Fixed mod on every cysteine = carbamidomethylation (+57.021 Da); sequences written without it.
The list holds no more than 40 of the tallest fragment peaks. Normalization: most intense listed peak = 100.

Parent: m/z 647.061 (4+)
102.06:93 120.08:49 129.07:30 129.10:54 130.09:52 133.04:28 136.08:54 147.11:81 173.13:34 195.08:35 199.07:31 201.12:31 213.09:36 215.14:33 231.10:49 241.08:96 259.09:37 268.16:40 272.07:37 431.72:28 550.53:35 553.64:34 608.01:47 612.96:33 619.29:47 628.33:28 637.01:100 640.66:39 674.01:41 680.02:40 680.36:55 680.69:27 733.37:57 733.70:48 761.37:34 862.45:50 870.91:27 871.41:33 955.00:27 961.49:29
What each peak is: 147.11: y1, 862.45: y7, 431.72: y7(2+), 961.49: y8, 553.64: y14(3+), 608.01: y15(3+), 955.00: y16(2+), 637.01: y16(3+), 680.02: y17(3+), 733.37: y18(3+), 259.09: b2, 129.10: y1-H2O, 130.09: y1-NH3, 241.08: b2-H2O, 102.06: a1, 231.10: a2, 173.13: internal-TV-CO, 201.12: internal-TV, 133.04: imm C(cam), 136.08: imm Y
Best match: EEECESYTVRDLLVTNTRENK (prob. 90%)
Calculated monoisotopic mass: 2584.2075 Da
Bond coverage: 9 of 20
Organism: Homo sapiens
Measured neutral mass: 2584.215 Da

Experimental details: The sample analysed here came from Homo sapiens. Conditions of this sample: material: colorectal tissue, microdissected cells (FFPE); clinical group: cancer. Peptides were generated by digestion with trypsin. Fragmentation was done with HCD.